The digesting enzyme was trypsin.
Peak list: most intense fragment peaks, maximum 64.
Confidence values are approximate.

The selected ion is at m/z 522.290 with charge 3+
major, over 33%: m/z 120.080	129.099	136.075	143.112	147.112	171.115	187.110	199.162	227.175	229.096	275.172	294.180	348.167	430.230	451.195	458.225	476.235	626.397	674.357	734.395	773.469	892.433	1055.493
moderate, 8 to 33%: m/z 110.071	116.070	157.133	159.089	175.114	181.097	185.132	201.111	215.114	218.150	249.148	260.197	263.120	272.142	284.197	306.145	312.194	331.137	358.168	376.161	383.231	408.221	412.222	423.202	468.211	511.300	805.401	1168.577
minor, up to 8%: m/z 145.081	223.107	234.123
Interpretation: VAIIIYSMYGHVAK - confident, 99%
Mods: none
Bonds covered: 10 of 13
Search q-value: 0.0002
Precursor neutral mass: 1563.848 Da
Fragment matches: 892.433 (y8), 1055.493 (y9), 171.115 (b2), 136.075 (Y immonium), 147.112 (y1), 674.357 (y6), 1168.577 (y10), 284.197 (b3), 805.401 (y7), 110.071 (H immonium), 511.300 (y5), 218.150 (y2)